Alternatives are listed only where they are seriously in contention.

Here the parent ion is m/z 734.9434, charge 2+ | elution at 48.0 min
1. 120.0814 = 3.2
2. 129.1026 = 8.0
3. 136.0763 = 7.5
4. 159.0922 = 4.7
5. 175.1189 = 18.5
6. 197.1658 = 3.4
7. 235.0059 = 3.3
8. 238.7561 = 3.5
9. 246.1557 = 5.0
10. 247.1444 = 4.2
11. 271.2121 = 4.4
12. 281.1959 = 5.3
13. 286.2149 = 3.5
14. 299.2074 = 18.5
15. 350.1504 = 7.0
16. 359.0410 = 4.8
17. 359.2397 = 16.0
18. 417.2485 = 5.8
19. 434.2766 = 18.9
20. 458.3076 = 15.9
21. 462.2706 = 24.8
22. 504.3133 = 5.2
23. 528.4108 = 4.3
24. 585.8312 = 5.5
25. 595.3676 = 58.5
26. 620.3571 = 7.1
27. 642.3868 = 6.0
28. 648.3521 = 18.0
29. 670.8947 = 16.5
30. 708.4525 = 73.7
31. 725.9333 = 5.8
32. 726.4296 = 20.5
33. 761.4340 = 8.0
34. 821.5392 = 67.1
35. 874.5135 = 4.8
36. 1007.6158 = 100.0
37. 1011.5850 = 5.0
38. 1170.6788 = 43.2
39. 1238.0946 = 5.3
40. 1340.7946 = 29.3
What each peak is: 175.1189: y1, 246.1557: y2, 359.2397: y3, 458.3076: y4, 595.3676: y5, 708.4525: y6, 821.5392: y7, 1007.6158: y8, 504.3133: y8^2+, 1170.6788: y9, 642.3868: y10^2+, 1340.7946: y11, 670.8947: y11^2+, 299.2074: b3, 462.2706: b4, 648.3521: b5, 761.4340: b6, 874.5135: b7, 1011.5850: b8, 281.1959: b3-H2O, 271.2121: a3, 434.2766: a4, 620.3571: a5, 725.9333: p-H2O^2+, 726.4296: p-NH3^2+, 350.1504: int(YW), 136.0763: immonium Y, 159.0922: immonium W
Best match: KGLYWLLHVIAR - 99%
Precursor error: +0.5 ppm
Intensity explained: 92%
Cleavages seen: 11 of 11
From protein: ADP-ribosylation factor-like protein 13B (ARL13B, Q3SXY8)
Location: 181-192
Observed mass: 1467.872 Da

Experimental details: The sample was obtained from Homo sapiens. Proteins were cut into peptides with trypsin. How were the ions fragmented? By HCD.